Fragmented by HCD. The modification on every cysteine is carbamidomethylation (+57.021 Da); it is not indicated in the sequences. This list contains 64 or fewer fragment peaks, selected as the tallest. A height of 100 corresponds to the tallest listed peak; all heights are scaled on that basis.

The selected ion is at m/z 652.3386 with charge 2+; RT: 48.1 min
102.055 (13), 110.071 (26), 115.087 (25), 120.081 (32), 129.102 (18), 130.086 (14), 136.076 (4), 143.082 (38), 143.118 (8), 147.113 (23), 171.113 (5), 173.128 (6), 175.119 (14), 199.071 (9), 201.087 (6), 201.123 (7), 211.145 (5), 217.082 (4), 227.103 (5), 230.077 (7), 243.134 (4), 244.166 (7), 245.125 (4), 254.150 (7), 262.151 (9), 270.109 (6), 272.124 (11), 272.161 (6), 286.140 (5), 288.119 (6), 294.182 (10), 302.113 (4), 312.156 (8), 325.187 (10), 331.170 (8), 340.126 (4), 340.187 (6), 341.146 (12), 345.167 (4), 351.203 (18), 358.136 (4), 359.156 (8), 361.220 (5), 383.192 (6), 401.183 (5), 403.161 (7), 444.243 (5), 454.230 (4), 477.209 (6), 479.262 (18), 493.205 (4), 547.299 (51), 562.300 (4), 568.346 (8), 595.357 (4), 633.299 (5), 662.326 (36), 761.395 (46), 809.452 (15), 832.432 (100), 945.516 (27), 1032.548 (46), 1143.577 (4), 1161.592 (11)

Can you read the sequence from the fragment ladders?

The neutral mass is 1302.663 Da for the 2+ precursor at m/z 652.3386.

y series, read from the C-terminus, beginning at water plus a proton (19.018):
y1 175.119: +156.101 = R
y2 262.151: +87.032 = S
y3 361.220: +99.069 = V
y4 547.299: +186.079 = W
y5 662.326: +115.027 = D
y6 761.395: +99.069 = V
y7 832.432: +71.037 = A
y8 945.516: +113.084 = L/I
y9 1032.548: +87.032 = S
y10 1161.592: +129.044 = E
MH+ - last y ion: 142.08 = a mass that would fit A + A

Reading from the N-terminal end, the b series starts at a proton (1.007):
b2 143.082: +142.075 = a mass that would fit A + A
b3 272.124: +129.042 = E
b4 359.156: +87.032 = S

The steps fix [142.075 Da]ESLAVDWVSR, where a mass stands for residues that they leave open. Leu and Ile weigh the same, so both are written L.

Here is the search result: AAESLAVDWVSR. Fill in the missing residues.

- AA: calculated 142.074, observed 142.075
The whole peptide comes to 1302.657 Da, against 1302.663 measured.

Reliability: 0.99
Identified fragments: imm. E at 102.055 | a2+ at 115.087 | b2+ at 143.082 | int AV-CO at 143.118 | int AV at 171.113 | int SL-CO at 173.128 | y1+ at 175.119 | int ES-H2O at 199.071 | int AE at 201.087 | int SL at 201.123 | int ES at 217.082 | y2-NH3+ at 245.125 | int SLA-H2O at 254.150 | y2+ at 262.151 | int AES-H2O at 270.109 | b3+ at 272.124 | int SLA at 272.161 | int AVD at 286.140 | int AES at 288.119 | int DW at 302.113 | b4-H2O+ at 341.146 | b4+ at 359.156 | y3+ at 361.220 | int VDW at 401.183 | b5-H2O+ at 454.230 | y4+ at 547.299 | y5+ at 662.326 | y6+ at 761.395 | y7+ at 832.432 | y8+ at 945.516 | y9+ at 1032.548 | y10-H2O+ at 1143.577 | y10+ at 1161.592